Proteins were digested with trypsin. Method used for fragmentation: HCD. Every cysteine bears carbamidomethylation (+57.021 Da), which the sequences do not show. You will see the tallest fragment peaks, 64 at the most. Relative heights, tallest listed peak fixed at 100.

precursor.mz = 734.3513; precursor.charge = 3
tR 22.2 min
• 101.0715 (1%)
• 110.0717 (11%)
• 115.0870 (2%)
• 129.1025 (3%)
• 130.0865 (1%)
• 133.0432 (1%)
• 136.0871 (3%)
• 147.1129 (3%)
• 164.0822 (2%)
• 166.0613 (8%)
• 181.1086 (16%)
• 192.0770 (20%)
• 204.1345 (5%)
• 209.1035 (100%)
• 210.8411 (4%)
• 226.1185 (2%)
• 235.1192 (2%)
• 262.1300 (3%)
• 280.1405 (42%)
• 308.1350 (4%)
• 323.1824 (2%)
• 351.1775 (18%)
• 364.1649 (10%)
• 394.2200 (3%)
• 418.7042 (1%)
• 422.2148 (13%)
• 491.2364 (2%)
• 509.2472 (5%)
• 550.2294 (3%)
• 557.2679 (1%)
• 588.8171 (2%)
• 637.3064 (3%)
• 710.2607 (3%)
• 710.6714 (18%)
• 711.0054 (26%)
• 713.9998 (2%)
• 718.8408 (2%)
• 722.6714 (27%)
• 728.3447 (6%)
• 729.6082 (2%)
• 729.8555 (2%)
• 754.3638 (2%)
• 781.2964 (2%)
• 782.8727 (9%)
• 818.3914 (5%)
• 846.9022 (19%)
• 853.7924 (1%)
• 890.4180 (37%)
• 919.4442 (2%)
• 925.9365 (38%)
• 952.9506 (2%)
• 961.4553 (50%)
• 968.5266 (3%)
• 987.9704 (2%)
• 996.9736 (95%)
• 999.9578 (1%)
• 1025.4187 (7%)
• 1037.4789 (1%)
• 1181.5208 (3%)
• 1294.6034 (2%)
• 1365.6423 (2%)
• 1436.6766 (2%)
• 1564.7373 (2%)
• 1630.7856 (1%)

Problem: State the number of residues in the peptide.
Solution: Residues: 23.

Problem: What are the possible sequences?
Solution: AHAAASGAGAAALRPFACGECGK
Probability: 99%
Other candidates: -

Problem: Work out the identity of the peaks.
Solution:
mz,ion
147.1129,y(1)
204.1345,y(2)
364.1649,y(3)
550.2294,y(5)
710.2607,y(6)
781.2964,y(7)
1025.4187,y(9)
1181.5208,y(10)
1294.6034,y(11)
1365.6423,y(12)
1436.6766,y(13)
718.8408,y(13)^2
754.3638,y(14)^2
1564.7373,y(15)
782.8727,y(15)^2
818.3914,y(16)^2
846.9022,y(17)^2
890.4180,y(18)^2
925.9365,y(19)^2
961.4553,y(20)^2
996.9736,y(21)^2
710.6714,y(22)^3
209.1035,b(2)
280.1405,b(3)
351.1775,b(4)
422.2148,b(5)
509.2472,b(6)
637.3064,b(8)
418.7042,b(11)^2
588.8171,b(14)^2
919.4442,b(20)^2
129.1025,y(1)-H2O
130.0865,y(1)-NH3
952.9506,y(20)-NH3^2
987.9704,y(21)-H2O^2
262.1300,b(3)-H2O
491.2364,b(6)-H2O
181.1086,a(2)
323.1824,a(4)
394.2200,a(5)
728.3447,parent-H2O^3
110.0717,immonium H
133.0432,immonium C(cam)
711.0054,y(22)^3+i